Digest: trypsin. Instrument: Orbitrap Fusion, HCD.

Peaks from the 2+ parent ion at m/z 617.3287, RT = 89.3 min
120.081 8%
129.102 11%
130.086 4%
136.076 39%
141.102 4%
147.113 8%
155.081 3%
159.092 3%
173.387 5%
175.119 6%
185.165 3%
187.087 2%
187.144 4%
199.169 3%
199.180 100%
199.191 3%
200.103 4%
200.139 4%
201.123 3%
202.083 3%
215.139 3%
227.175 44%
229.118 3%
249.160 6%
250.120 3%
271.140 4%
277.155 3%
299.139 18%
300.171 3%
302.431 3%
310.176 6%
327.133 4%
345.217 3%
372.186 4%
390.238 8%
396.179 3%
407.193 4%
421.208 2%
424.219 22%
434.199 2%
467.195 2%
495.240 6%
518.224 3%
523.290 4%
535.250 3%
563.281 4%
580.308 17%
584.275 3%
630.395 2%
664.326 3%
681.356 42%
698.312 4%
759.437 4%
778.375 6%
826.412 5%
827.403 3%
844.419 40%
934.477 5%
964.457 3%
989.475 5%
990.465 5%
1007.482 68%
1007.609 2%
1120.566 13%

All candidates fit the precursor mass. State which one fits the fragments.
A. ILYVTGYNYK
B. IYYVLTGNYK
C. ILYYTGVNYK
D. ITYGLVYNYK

Answer: C
b and y ions matched: 8 for A, 5 for B, 11 for C and 5 for D.

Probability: 99%
Marked peaks: 129.102 = y_1-18, 130.086 = y_1-17, 136.076 = imm. Y, 147.113 = y_1, 199.180 = a_2, 227.175 = b_2, 249.160 = internal LY-28, 271.140 = internal GVN, 277.155 = internal LY, 299.139 = internal YY-28, 310.176 = y_2, 327.133 = internal YY, 372.186 = internal TGVN, 390.238 = b_3, 407.193 = y_3-17, 421.208 = internal YTGV, 424.219 = y_3, 495.240 = y_8-18^2, 523.290 = y_4, 563.281 = y_5-17, 580.308 = y_5, 664.326 = y_6-17, 681.356 = y_6, 826.412 = y_7-18, 844.419 = y_7, 989.475 = y_8-18, 990.465 = y_8-17, 1007.482 = y_8, 1120.566 = y_9